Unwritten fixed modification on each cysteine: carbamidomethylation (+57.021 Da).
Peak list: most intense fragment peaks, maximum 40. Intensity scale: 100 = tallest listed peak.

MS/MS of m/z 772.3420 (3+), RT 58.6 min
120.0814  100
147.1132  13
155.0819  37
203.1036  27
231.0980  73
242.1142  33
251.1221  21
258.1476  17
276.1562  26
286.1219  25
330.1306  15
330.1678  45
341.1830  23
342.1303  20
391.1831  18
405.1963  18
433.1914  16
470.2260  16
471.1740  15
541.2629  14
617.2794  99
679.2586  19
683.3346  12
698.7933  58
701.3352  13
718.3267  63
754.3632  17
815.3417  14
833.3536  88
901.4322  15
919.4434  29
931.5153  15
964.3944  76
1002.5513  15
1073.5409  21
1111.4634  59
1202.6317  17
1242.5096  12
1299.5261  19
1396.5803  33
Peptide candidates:
#1 TEVIEEAFPGMFMDTPEDEK (near certain, 99%)
Mods: none
Chemical formula: C101H151N21O37S2
Error: +0.9 ppm
Intensity explained: 84%
Bonds covered: 14 of 19
Stretches of unproven order: T1-E2, I4-E6, A7-F8, P16-E17
Interpreted peaks:
147.11  y_1
276.16  y_2
391.18  y_3
617.28  y_5
718.33  y_6
833.35  y_7
964.39  y_8
1111.46  y_9
1242.51  y_10
1299.53  y_11
1396.58  y_12
698.79  y_12++
231.10  b_2
330.17  b_3
701.34  b_6
919.44  b_8
258.15  y_2-H2O
815.34  y_7-H2O
754.36  b_7-H2O
901.43  b_8-H2O
203.10  a_2
155.08  internal PG
286.12  internal PGM
330.13  internal EEA
342.13  internal PED
433.19  internal FPGM
471.17  internal PEDE
679.26  internal PGMFMD
120.08  Imm-F

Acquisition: Taxonomy: Homo sapiens. Proteins were subjected to digestion with trypsin. Fragmented using HCD.